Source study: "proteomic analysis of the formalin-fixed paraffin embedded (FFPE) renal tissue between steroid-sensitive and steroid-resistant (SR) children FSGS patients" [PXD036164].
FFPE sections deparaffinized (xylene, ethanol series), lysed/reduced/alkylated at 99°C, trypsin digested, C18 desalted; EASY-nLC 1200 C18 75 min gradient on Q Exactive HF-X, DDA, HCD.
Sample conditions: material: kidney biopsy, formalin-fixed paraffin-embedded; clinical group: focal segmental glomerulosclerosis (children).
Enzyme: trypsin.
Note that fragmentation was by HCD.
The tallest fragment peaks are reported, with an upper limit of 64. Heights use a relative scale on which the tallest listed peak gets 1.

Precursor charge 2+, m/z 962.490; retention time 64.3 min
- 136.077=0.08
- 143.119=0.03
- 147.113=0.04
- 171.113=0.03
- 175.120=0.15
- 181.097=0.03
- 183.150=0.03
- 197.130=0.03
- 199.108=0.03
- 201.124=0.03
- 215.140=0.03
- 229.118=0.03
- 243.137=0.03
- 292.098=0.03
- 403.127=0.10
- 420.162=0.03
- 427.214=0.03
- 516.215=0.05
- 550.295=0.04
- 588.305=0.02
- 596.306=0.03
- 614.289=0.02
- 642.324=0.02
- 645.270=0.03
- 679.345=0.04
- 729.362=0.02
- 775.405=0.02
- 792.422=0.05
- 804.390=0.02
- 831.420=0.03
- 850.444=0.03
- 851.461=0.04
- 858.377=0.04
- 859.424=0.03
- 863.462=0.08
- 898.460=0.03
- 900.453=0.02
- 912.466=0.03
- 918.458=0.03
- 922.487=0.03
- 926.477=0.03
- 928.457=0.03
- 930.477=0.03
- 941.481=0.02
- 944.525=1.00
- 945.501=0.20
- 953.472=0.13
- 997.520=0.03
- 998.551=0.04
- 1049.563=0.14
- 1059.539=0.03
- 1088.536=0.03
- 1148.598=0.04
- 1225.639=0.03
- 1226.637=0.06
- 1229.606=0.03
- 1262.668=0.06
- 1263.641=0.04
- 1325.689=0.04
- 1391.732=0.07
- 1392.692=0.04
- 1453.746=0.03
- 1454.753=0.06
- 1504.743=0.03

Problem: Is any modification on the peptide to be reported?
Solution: Yes. On the peptide: dioxidation on M2.

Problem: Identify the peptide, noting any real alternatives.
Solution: QM(diox)QLENVSVALEFLDR 90%

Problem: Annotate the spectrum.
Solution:
175.120,y1
550.295,y4
679.345,y5
792.422,y6
863.462,y7
1049.563,y9
1262.668,y11
1391.732,y12
898.460,y15++
292.098,b2
420.162,b3
775.405,y6-NH3
944.525,y8-H2O
945.501,y8-NH3
403.127,b3-NH3
516.215,b4-NH3
645.270,b5-NH3
858.377,b7-NH3
953.472,precursor-H2O++
143.119,internal-VA-CO
171.113,internal-VA
201.124,internal-LD-CO
215.140,internal-LE-CO
229.118,internal-LD
243.137,internal-LE

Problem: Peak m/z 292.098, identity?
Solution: m/z 292.098 is identified as b2, representing the first 2 residues (QM), charge 1+.

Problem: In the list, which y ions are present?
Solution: y1, y4, y5, y6, y7, y9, y11, y12 and y15.

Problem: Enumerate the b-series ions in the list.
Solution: b2 and b3.